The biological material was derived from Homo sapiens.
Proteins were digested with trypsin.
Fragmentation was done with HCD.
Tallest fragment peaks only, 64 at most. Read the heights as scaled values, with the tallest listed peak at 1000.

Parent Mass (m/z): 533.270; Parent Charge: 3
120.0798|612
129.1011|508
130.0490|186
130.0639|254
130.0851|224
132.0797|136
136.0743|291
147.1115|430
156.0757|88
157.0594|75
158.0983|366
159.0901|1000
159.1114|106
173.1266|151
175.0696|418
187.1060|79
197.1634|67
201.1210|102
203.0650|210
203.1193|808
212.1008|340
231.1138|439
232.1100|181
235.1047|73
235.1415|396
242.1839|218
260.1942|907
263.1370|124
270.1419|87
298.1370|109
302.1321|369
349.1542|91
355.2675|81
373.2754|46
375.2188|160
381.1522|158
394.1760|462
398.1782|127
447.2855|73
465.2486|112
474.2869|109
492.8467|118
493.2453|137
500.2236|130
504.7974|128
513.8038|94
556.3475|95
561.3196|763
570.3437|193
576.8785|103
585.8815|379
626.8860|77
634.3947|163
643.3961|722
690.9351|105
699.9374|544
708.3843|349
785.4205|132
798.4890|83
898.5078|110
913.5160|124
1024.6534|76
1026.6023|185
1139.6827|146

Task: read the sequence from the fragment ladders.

A neutral mass of 1596.788 Da follows from the precursor at m/z 533.270 with charge 3+.

Reading the y ions from the C-terminus, with water plus a proton (19.018) as the start:
y1 147.1115: +128.0937 = K
y2 260.1942: +113.0827 = L/I
y3 375.2188: +115.0246 = D
y4 474.2869: +99.0681 = V
y5 561.3196: +87.0327 = S
y6 708.3843: +147.0647 = F
From: last y ion; to: whole peptide (MH+); difference: 889.41 = a gap (residues unknown)

b ions: N-terminus first, starting mass one proton (1.007):
b2 231.1138: +230.1065 = a gap that fits E + T, or M + V (order open)
b3 394.1760: +163.0622 = Y
b4 493.2453: +99.0693 = V

Between the cleavages of b 493.2453 and y 708.3843, by the precursor mass: 397.17 = a gap (residues unknown)

From these steps alone: [gap 230.1065]YV[gap 397.17]FSVDLK. Each L may be isoleucine.

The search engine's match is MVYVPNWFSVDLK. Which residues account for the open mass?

Gap 230.1065 -> MV (230.109)
Gap 397.17 -> PNW (397.175)
Peptide mass: 1596.801 Da (calculated).

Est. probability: 0.99
Peak identities: y1 +K 147.1115, y2 +L 260.1942, y3 +D 375.2188, y4 +V 474.2869, y5 +S 561.3196, y6 +F 708.3843, b2 +MV 231.1138, b3 +Y 394.1760, b4 +V 493.2453, y1-H2O 129.1011, y1-NH3 130.0851, y2-H2O 242.1839, a2 203.1193, a4 465.2486, internal SV-CO 159.1114, internal SV 187.1060, internal PN 212.1008, internal FS 235.1047, internal VY-CO 235.1415, internal VY 263.1370, internal SVD 302.1321, internal PNW 398.1782, F immonium 120.0798, Y immonium 136.0743, W immonium 159.0901